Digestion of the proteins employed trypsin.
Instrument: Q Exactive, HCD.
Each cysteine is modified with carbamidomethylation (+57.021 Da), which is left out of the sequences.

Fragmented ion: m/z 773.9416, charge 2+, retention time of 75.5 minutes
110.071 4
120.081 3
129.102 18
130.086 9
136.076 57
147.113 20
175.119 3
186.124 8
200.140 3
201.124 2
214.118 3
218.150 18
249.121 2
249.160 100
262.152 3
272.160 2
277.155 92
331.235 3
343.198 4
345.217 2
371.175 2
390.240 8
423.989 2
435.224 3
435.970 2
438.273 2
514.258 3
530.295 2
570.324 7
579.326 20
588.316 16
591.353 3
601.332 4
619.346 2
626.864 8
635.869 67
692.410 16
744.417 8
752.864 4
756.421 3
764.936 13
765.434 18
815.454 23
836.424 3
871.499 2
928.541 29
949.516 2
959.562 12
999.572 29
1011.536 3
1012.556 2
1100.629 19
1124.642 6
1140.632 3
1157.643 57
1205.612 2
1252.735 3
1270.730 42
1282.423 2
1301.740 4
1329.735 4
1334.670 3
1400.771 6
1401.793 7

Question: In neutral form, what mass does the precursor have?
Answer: 1545.869 Da; that is (m/z − 1.00728) times 2.

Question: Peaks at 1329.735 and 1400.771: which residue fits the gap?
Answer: The interval measures 71.036 and matches alanine (A), residue mass 71.037.

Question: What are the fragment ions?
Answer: 147.11 [y1], 218.15 [y2], 331.24 [y3], 588.32 [y5], 744.42 [y6], 815.45 [y7], 928.54 [y8], 999.57 [y9], 1100.63 [y10], 1157.64 [y11], 579.33 [y11²⁺], 1270.73 [y12], 635.87 [y12²⁺], 692.41 [y13²⁺], 277.16 [b2], 390.24 [b3], 619.35 [b6], 959.56 [b9], 1329.74 [b12], 1400.77 [b13], 129.10 [y1-H2O], 130.09 [y1-NH3], 200.14 [y2-H2O], 201.12 [y2-NH3], 570.32 [y11-H2O²⁺], 626.86 [y12-H2O²⁺], 530.30 [b5-H2O], 601.33 [b6-H2O], 249.16 [a2], 591.35 [a6], 1301.74 [a12], 764.94 [p-H2O²⁺], 765.43 [p-NH3²⁺], 272.16 [int. LGT], 343.20 [int. LGTA], 371.18 [int. PCI], 136.08 [imm. Y]

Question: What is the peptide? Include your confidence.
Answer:
1) YLLGTAIARPCIAK	0.99